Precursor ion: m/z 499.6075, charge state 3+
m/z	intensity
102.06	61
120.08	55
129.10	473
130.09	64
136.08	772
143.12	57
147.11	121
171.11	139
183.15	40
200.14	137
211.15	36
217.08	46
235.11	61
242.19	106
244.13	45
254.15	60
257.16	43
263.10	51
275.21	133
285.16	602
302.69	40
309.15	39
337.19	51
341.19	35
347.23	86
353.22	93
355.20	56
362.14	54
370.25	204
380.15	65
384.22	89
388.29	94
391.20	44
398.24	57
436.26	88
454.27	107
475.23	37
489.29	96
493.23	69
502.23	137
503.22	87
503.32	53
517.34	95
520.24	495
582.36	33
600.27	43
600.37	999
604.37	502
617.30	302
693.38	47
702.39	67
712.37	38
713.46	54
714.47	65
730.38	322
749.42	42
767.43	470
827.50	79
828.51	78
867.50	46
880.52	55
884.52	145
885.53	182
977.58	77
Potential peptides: {"KDFEPLYSELKK": "high, 99%"}
PTMs: none
Theoretical neutral mass: 1495.7922 Da
Mass error: +5.6 ppm
Intensity explained: 59%
Cleavages seen: 10 of 11
Neutral mass: 1495.801 Da
Residues whose order the peaks leave open: K1-D2
Labelled peaks: 136.08 (imm(Y)) | 604.37 (y5) | 520.24 (b4) | 129.10 (y1-H2O) | 767.43 (y6) | 730.38 (b6) | 617.30 (b5) | 502.23 (b4-H2O) | 275.21 (y2) | 147.11 (y1) | 242.19 (internal LK) | 489.29 (y8²⁺) | 517.34 (y4) | 388.29 (y3) | 384.22 (y6²⁺) | 503.22 (b4-NH3) | 493.23 (internal LYSE) | 702.39 (a6) | 380.15 (internal YSE) | 130.09 (y1-NH3) | 102.06 (imm(E)) | 235.11 (internal DF-CO) | 120.08 (imm(F)) | 880.52 (y7) | 362.14 (internal YSE-H2O) | 263.10 (internal DF) | 217.08 (internal SE) | 244.13 (b2) | 391.20 (b3) | 600.27 (b5-NH3) | 749.42 (y6-H2O) | 183.15 (internal PL-CO) | 302.69 (y5²⁺) | 309.15 (b5²⁺) | 712.37 (b6-H2O) | 211.15 (internal PL)
Looks chimeric with: LGNIPGVTVK/2 at m/z 499.31, with 171.11 (b2) | 285.16 (b3) | 347.23 (y3) | 398.24 (b4) | 503.32 (y5) | 600.37 (y6) | 713.46 (y7) | 827.50 (y8) | 884.52 (y9)

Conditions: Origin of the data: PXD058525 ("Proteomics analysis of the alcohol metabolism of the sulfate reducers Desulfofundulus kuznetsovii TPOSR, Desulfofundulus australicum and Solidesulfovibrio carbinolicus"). Recorded for this sample: material: cells; genotype: wild type; treatment: electron donor: methanol; dose: 20 mM; medium: sulfate basal medium with cobalt and vitamin B12; time: mid-exponential phase. Enzyme used for proteolysis: trypsin. Tandem mass spectra were obtained on Orbitrap Exploris 480 by means of HCD fragmentation.